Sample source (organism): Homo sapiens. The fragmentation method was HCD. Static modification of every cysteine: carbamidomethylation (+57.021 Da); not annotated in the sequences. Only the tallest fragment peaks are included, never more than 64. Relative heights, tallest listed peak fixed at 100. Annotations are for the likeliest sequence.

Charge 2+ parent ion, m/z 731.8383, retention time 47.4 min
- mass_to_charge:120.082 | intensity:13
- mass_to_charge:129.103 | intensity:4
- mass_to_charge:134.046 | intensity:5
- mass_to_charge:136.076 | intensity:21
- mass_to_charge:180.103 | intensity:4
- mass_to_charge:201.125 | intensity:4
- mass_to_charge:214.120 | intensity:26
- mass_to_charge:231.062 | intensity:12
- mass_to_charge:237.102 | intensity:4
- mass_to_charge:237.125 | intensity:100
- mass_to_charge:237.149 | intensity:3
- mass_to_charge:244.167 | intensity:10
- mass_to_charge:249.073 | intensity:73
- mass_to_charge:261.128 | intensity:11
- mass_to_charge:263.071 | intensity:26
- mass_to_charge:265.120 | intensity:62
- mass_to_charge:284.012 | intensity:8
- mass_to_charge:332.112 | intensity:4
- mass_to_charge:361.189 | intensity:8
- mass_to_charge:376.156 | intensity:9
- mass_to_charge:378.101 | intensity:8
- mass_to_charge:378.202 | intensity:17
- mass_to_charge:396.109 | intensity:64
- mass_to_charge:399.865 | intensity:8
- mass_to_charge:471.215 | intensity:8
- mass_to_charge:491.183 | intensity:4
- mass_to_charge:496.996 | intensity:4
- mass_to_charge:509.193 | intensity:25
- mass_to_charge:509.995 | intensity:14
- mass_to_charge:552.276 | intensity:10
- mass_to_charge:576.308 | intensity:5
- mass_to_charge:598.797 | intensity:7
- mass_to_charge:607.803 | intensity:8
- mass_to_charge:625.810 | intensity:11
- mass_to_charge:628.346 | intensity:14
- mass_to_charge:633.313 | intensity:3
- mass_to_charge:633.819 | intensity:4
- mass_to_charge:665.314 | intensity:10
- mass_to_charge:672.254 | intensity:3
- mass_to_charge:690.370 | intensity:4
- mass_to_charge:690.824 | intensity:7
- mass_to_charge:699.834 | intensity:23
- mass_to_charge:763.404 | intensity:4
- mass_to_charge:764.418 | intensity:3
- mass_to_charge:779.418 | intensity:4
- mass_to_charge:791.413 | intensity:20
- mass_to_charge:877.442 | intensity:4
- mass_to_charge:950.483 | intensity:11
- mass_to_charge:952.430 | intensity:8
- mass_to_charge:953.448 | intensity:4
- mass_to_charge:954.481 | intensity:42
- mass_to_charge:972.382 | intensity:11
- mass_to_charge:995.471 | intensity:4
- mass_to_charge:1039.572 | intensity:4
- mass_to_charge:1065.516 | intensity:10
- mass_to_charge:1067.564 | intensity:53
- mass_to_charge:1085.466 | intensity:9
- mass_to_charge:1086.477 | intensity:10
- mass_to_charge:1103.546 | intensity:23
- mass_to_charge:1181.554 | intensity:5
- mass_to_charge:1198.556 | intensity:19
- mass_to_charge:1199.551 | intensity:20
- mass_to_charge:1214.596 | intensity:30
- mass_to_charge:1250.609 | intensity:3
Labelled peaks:
134.046	y1 +D
249.073	y2 +D
396.109	y3 +M(+15.99)
509.193	y4 +L
672.254	y5 +Y
972.382	y7 +HY
1085.466	y8 +I
1198.556	y9 +I
265.120	b2 +TY
378.202	b3 +I
628.346	b5 +IH
791.413	b6 +Y
954.481	b7 +Y
1067.564	b8 +L
1214.596	b9 +M(+15.99)
607.803	b9++
665.314	b10++ +D
231.062	y2-H2O
332.112	y3-CH4SO
378.101	y3-H2O
491.183	y4-H2O
598.797	b9-H2O++
237.125	a2
1039.572	a8
699.834	prec-CH4SO++
261.128	internal LM(+15.99)
263.071	internal M(+15.99)D
376.156	internal LM(+15.99)D
136.076	immonium Y
1086.477	y8 M+1
1199.551	y9 M+1
Peptide call: TYIIHYYLM(+15.99)DD
Confidence in the match: 99%
Lower-ranked matches: none found
Theoretical neutral mass: 1461.6486 Da; Error: +9.2 ppm; Share of listed intensity explained: 75%; Taxon: Homo sapiens; Neutral mass: 1461.662 Da